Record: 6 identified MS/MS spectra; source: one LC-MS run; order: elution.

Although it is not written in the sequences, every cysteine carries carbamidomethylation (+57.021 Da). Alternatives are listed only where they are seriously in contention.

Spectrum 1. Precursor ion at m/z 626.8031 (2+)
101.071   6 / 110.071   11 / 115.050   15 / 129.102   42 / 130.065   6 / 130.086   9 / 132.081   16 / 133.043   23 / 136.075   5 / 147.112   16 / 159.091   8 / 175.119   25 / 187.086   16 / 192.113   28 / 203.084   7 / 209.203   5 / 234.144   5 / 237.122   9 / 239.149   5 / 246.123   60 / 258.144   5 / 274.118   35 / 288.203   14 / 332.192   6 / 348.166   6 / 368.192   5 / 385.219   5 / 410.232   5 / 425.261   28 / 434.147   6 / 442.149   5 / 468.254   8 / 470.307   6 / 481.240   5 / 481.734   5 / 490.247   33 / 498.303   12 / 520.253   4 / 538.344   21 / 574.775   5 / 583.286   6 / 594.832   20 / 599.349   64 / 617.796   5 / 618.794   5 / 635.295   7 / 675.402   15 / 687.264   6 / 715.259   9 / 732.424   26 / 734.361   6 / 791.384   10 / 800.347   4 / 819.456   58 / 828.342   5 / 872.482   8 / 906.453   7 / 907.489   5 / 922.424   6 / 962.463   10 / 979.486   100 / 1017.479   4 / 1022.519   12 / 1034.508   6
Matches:
#1 SWCSGHLHLR (0.99)
Formula: C54H81N19O14S; Share of listed intensity explained: 57%; Organism: Homo sapiens
Fragment assignments:
101.071   6 none / 110.071   11 Imm-H / 115.050   15 none / 129.102   42 none / 130.065   6 none / 130.086   9 none / 132.081   16 none / 133.043   23 Imm-C(cam) / 136.075   5 none / 147.112   16 none / 159.091   8 Imm-W / 175.119   25 y1 / 187.086   16 none / 192.113   28 none / 203.084   7 none / 209.203   5 none / 234.144   5 none / 237.122   9 none / 239.149   5 none / 246.123   60 a2 / 258.144   5 none / 274.118   35 b2 / 288.203   14 y2 / 332.192   6 none / 348.166   6 none / 368.192   5 none / 385.219   5 none / 410.232   5 y7 2+ / 425.261   28 y3 / 434.147   6 b3 / 442.149   5 int(CSGH) / 468.254   8 none / 470.307   6 none / 481.240   5 y8-H2O 2+ / 481.734   5 y8-NH3 2+ / 490.247   33 y8 2+ / 498.303   12 none / 520.253   4 none / 538.344   21 y4 / 574.775   5 y9-NH3 2+ / 583.286   6 y9 2+ / 594.832   20 none / 599.349   64 none / 617.796   5 parent-H2O 2+ / 618.794   5 none / 635.295   7 none / 675.402   15 y5 / 687.264   6 a6 / 715.259   9 b6 / 732.424   26 y6 / 734.361   6 none / 791.384   10 none / 800.347   4 a7 / 819.456   58 y7 / 828.342   5 b7 / 872.482   8 none / 906.453   7 none / 907.489   5 none / 922.424   6 none / 962.463   10 y8-NH3 / 979.486   100 y8 / 1017.479   4 none / 1022.519   12 none / 1034.508   6 none

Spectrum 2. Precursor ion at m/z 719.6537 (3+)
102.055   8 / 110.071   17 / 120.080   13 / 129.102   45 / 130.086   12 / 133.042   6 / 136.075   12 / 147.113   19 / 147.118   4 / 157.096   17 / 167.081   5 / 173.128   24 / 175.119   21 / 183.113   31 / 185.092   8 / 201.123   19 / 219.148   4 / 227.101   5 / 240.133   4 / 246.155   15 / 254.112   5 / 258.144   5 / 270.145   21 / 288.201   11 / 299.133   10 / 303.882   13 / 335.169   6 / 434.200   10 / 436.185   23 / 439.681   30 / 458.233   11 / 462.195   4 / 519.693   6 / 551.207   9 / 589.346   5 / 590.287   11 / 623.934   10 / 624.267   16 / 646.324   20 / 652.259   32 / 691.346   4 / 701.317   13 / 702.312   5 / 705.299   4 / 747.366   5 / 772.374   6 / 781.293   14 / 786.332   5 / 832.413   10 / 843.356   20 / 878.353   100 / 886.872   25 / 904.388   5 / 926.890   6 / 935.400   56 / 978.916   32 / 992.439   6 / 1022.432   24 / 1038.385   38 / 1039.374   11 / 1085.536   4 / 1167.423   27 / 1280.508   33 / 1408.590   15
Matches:
#1 LSSPSNYKLECPETDCEK (0.99)
Formula: C89H141N23O35S2; Share of listed intensity explained: 77%; Organism: Homo sapiens
Fragment assignments:
102.055   8 Imm-E / 110.071   17 none / 120.080   13 none / 129.102   45 y1-H2O / 130.086   12 y1-NH3 / 133.042   6 Imm-C(cam) / 136.075   12 Imm-Y / 147.113   19 y1 / 147.118   4 none / 157.096   17 int(SP-CO) / 167.081   5 int(SP-H2O) / 173.128   24 a2 / 175.119   21 none / 183.113   31 b2-H2O / 185.092   8 int(SP) / 201.123   19 b2 / 219.148   4 none / 227.101   5 int(PE) / 240.133   4 none / 246.155   15 none / 254.112   5 none / 258.144   5 y2-H2O / 270.145   21 b3-H2O / 288.201   11 none / 299.133   10 int(PSN) / 303.882   13 none / 335.169   6 none / 434.200   10 none / 436.185   23 y3 / 439.681   30 y7 2+ / 458.233   11 none / 462.195   4 int(PSNY) / 519.693   6 y8 2+ / 551.207   9 y4 / 589.346   5 none / 590.287   11 int(PSNYK) / 623.934   10 y15 3+ / 624.267   16 y15 3+ 13C / 646.324   20 none / 652.259   32 y5 / 691.346   4 none / 701.317   13 none / 702.312   5 none / 705.299   4 none / 747.366   5 none / 772.374   6 none / 781.293   14 y6 / 786.332   5 y12 2+ / 832.413   10 none / 843.356   20 y13 2+ / 878.353   100 y7 / 886.872   25 y14 2+ / 904.388   5 none / 926.890   6 y15-NH3 2+ / 935.400   56 y15 2+ / 978.916   32 y16 2+ / 992.439   6 none / 1022.432   24 y17 2+ / 1038.385   38 y8 / 1039.374   11 none / 1085.536   4 none / 1167.423   27 y9 / 1280.508   33 y10 / 1408.590   15 y11

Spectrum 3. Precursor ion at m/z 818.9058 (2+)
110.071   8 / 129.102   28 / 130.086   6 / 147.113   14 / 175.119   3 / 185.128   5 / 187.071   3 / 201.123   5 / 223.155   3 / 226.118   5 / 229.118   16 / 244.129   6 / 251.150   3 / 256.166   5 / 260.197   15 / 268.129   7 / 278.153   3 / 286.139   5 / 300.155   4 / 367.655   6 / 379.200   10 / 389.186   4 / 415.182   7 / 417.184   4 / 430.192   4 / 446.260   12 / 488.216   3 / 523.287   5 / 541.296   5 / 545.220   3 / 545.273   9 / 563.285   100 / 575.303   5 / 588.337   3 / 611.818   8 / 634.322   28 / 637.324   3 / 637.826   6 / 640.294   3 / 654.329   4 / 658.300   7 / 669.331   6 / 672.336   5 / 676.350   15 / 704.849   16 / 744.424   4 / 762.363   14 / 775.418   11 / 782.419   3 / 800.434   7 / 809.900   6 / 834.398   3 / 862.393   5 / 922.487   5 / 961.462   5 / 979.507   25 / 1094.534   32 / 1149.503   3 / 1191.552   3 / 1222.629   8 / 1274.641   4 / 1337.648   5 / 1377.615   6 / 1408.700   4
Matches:
#1 IDADKDGFVTEGELK (0.99)
Formula: C71H113N17O27; Share of listed intensity explained: 54%
Fragment assignments:
110.071   8 none / 129.102   28 y1-H2O / 130.086   6 y1-NH3 / 147.113   14 y1 / 175.119   3 none / 185.128   5 none / 187.071   3 int(DA) / 201.123   5 a2 / 223.155   3 none / 226.118   5 none / 229.118   16 b2 / 244.129   6 int(DK) / 251.150   3 none / 256.166   5 none / 260.197   15 y2 / 268.129   7 none / 278.153   3 none / 286.139   5 none / 300.155   4 b3 / 367.655   6 none / 379.200   10 none / 389.186   4 none / 415.182   7 b4 / 417.184   4 none / 430.192   4 int(DADK) / 446.260   12 y4 / 488.216   3 none / 523.287   5 none / 541.296   5 none / 545.220   3 none / 545.273   9 none / 563.285   100 none / 575.303   5 y5 / 588.337   3 none / 611.818   8 y11 2+ / 634.322   28 none / 637.324   3 none / 637.826   6 none / 640.294   3 b6-H2O / 654.329   4 none / 658.300   7 b6 / 669.331   6 y12 2+ / 672.336   5 none / 676.350   15 y6 / 704.849   16 y13 2+ / 744.424   4 none / 762.363   14 y14 2+ / 775.418   11 y7 / 782.419   3 none / 800.434   7 none / 809.900   6 parent-H2O 2+ / 834.398   3 a8 / 862.393   5 b8 / 922.487   5 y8 / 961.462   5 b9 / 979.507   25 y9 / 1094.534   32 y10 / 1149.503   3 none / 1191.552   3 b11 / 1222.629   8 y11 / 1274.641   4 none / 1337.648   5 y12 / 1377.615   6 b13 / 1408.700   4 y13

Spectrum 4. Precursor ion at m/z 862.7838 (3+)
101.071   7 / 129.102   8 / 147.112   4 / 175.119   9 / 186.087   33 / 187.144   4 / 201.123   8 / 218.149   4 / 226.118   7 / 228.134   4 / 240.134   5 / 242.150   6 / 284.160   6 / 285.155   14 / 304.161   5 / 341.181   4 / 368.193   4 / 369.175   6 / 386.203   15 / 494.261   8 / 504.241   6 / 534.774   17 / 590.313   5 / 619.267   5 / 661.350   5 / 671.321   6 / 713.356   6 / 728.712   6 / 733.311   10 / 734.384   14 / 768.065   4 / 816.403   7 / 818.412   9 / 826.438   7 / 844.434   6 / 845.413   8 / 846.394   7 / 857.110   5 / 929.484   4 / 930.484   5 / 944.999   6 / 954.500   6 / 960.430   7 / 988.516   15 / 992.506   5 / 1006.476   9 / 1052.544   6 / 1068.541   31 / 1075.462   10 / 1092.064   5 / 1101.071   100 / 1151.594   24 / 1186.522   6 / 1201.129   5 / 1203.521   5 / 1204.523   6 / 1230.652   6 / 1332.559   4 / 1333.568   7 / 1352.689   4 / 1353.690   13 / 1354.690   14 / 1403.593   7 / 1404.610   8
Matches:
#1 ANVTPQSSSELRPTTTAALASGVEAK (0.90)
Formula: C108H184N32O41; Share of listed intensity explained: 49%; Organism: Homo sapiens
Fragment assignments:
101.071   7 Imm-Q / 129.102   8 y1-H2O / 147.112   4 y1 / 175.119   9 none / 186.087   33 b2 / 187.144   4 none / 201.123   8 y2-NH3 / 218.149   4 y2 / 226.118   7 int(PQ) / 228.134   4 none / 240.134   5 none / 242.150   6 none / 284.160   6 none / 285.155   14 b3 / 304.161   5 none / 341.181   4 none / 368.193   4 b4-H2O / 369.175   6 b4-NH3 / 386.203   15 b4 / 494.261   8 none / 504.241   6 none / 534.774   17 none / 590.313   5 y6 / 619.267   5 none / 661.350   5 y7 / 671.321   6 none / 713.356   6 none / 728.712   6 none / 733.311   10 none / 734.384   14 none / 768.065   4 y23 3+ / 816.403   7 none / 818.412   9 none / 826.438   7 none / 844.434   6 none / 845.413   8 none / 846.394   7 none / 857.110   5 parent-NH3 3+ / 929.484   4 none / 930.484   5 none / 944.999   6 y19 2+ / 954.500   6 b19-H2O 2+ / 960.430   7 none / 988.516   15 y20 2+ / 992.506   5 none / 1006.476   9 none / 1052.544   6 y21 2+ / 1068.541   31 none / 1075.462   10 none / 1092.064   5 y22-H2O 2+ / 1101.071   100 y22 2+ / 1151.594   24 y23 2+ / 1186.522   6 none / 1201.129   5 y24 2+ / 1203.521   5 none / 1204.523   6 none / 1230.652   6 none / 1332.559   4 none / 1333.568   7 none / 1352.689   4 none / 1353.690   13 none / 1354.690   14 none / 1403.593   7 none / 1404.610   8 none

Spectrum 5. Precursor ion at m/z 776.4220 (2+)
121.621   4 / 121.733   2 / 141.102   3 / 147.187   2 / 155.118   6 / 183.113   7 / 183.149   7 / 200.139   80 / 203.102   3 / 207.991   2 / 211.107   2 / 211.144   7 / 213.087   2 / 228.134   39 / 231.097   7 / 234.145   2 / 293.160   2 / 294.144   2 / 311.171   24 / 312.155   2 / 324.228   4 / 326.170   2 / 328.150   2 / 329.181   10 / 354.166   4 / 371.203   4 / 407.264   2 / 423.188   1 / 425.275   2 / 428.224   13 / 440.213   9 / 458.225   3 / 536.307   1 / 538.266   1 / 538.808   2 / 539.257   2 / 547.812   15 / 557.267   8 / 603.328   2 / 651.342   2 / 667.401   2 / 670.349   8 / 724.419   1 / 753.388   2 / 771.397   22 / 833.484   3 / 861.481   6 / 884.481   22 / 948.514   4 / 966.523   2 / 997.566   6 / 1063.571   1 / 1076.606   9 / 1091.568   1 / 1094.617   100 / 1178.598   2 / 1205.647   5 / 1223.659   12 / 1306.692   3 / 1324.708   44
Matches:
#1 NITEPIITLEGHSK (0.99)
Formula: C68H114N18O23; Share of listed intensity explained: 88%; Organism: Homo sapiens
Fragment assignments:
121.621   4 none / 121.733   2 none / 141.102   3 none / 147.187   2 none / 155.118   6 none / 183.113   7 none / 183.149   7 int(PI-CO) / 200.139   80 a2 / 203.102   3 int(TE-CO) / 207.991   2 none / 211.107   2 b2-NH3 / 211.144   7 int(PI) / 213.087   2 int(TE-H2O) / 228.134   39 b2 / 231.097   7 int(TE) / 234.145   2 y2 / 293.160   2 none / 294.144   2 none / 311.171   24 b3-H2O / 312.155   2 b3-NH3 / 324.228   4 int(PII) / 326.170   2 none / 328.150   2 int(TEP) / 329.181   10 b3 / 354.166   4 none / 371.203   4 y3 / 407.264   2 none / 423.188   1 none / 425.275   2 int(PIIT) / 428.224   13 y4 / 440.213   9 b4-H2O / 458.225   3 b4 / 536.307   1 none / 538.266   1 none / 538.808   2 y10-H2O 2+ / 539.257   2 y5-H2O / 547.812   15 y10 2+ / 557.267   8 y5 / 603.328   2 y11-H2O 2+ / 651.342   2 none / 667.401   2 int(PIITLE) / 670.349   8 y6 / 724.419   1 none / 753.388   2 y7-H2O / 771.397   22 y7 / 833.484   3 none / 861.481   6 none / 884.481   22 y8 / 948.514   4 none / 966.523   2 none / 997.566   6 y9 / 1063.571   1 none / 1076.606   9 y10-H2O / 1091.568   1 none / 1094.617   100 y10 / 1178.598   2 none / 1205.647   5 y11-H2O / 1223.659   12 y11 / 1306.692   3 y12-H2O / 1324.708   44 y12

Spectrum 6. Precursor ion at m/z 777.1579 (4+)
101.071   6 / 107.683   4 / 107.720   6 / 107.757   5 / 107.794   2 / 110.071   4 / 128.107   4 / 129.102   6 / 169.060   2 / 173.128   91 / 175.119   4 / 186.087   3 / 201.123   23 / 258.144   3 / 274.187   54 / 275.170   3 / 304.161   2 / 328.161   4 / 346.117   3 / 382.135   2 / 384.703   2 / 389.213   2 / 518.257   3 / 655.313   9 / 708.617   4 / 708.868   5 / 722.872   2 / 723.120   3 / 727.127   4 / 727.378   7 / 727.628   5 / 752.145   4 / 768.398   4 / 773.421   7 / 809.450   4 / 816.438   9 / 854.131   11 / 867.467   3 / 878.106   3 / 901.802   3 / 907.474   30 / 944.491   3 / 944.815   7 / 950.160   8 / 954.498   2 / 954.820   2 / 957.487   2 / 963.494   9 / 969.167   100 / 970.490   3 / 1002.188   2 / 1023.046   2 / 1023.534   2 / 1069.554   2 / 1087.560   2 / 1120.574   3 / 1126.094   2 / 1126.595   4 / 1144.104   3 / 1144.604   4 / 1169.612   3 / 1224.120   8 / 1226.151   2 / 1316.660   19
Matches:
#1 TVGQCLETTAQRVPEREALVVLHEDVR (0.99)
Formula: C131H221N41O44S; Share of listed intensity explained: 75%; Organism: Homo sapiens
Fragment assignments:
101.071   6 Imm-Q / 107.683   4 none / 107.720   6 none / 107.757   5 none / 107.794   2 none / 110.071   4 Imm-H / 128.107   4 none / 129.102   6 none / 169.060   2 none / 173.128   91 a2 / 175.119   4 y1 / 186.087   3 int(GQ) / 201.123   23 b2 / 258.144   3 b3 / 274.187   54 y2 / 275.170   3 none / 304.161   2 none / 328.161   4 y5 2+ / 346.117   3 int(GQC) / 382.135   2 int(HED) / 384.703   2 y6 2+ / 389.213   2 y3 / 518.257   3 y4 / 655.313   9 y5 / 708.617   4 none / 708.868   5 none / 722.872   2 none / 723.120   3 none / 727.127   4 y25 4+ / 727.378   7 y25 4+ 13C / 727.628   5 y25 4+ 13C2 / 752.145   4 none / 768.398   4 y6 / 773.421   7 y20 3+ / 809.450   4 none / 816.438   9 y21 3+ / 854.131   11 y22 3+ / 867.467   3 y7 / 878.106   3 none / 901.802   3 none / 907.474   30 y23 3+ / 944.491   3 none / 944.815   7 b25 3+ / 950.160   8 y24 3+ / 954.498   2 none / 954.820   2 none / 957.487   2 none / 963.494   9 none / 969.167   100 y25 3+ / 970.490   3 none / 1002.188   2 y26 3+ / 1023.046   2 none / 1023.534   2 none / 1069.554   2 none / 1087.560   2 none / 1120.574   3 none / 1126.094   2 none / 1126.595   4 none / 1144.104   3 none / 1144.604   4 none / 1169.612   3 b21 2+ / 1224.120   8 none / 1226.151   2 b22 2+ / 1316.660   19 none

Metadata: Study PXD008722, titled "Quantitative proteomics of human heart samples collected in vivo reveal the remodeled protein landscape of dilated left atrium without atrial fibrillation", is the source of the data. The sample comes from Homo sapiens. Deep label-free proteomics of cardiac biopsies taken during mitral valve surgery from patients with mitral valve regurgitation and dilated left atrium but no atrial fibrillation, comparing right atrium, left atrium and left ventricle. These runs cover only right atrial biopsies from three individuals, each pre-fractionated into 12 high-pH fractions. Sample conditions: material: right atrium biopsy; clinical group: mitral valve regurgitation; fraction: 11. The sample was digested using trypsin. Recorded with HCD fragmentation (instrument: Q Exactive).